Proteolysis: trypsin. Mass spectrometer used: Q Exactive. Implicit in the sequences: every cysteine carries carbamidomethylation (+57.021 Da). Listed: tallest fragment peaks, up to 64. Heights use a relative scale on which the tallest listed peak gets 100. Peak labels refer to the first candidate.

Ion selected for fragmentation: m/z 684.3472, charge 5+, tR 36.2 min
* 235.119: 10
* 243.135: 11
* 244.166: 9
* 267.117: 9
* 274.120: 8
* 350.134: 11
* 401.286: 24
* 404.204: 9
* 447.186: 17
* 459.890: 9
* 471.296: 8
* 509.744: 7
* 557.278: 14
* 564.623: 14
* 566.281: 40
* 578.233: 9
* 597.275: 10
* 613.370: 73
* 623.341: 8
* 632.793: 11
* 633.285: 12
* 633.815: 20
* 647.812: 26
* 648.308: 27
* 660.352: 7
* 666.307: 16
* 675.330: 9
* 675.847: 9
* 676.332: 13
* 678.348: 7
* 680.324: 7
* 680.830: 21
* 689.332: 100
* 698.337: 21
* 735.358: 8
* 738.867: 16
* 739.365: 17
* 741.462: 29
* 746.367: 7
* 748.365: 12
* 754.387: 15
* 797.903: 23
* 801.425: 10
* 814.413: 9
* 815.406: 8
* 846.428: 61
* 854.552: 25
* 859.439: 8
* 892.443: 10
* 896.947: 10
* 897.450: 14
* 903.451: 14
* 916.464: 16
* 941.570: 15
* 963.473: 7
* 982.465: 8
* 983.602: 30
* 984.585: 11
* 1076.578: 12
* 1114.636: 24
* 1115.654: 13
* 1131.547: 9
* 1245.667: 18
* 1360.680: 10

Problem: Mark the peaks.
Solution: 243.135 = int EL, 350.134 = int SFD, 401.286 = y3, 447.186 = int PSFD, 557.278 = b10-H2O²⁺, 564.623 = y14³⁺, 566.281 = b10²⁺, 578.233 = int PSFDM, 613.370 = y5, 623.341 = y10²⁺, 647.812 = b11²⁺, 648.308 = b11²⁺+i, 689.332 = b12-H2O²⁺, 698.337 = b12²⁺, 738.867 = b13-H2O²⁺, 739.365 = b13-NH3²⁺, 741.462 = y6, 754.387 = y12²⁺, 797.903 = y13²⁺, 801.425 = b7, 846.428 = y14²⁺, 854.552 = y7, 896.947 = y15²⁺, 897.450 = y15²⁺+i, 903.451 = b16-H2O²⁺, 916.464 = b8, 983.602 = y8, 1114.636 = y9, 1131.547 = b10, 1245.667 = y10, 1360.680 = y11

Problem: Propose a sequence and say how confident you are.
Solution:
#1 IATQHHLDTNYTVMTPSFDMMELKPDLLR 90%

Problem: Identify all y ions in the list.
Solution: y3, y5, y6, y7, y8, y9, y10, y11, y12, y13, y14 and y15.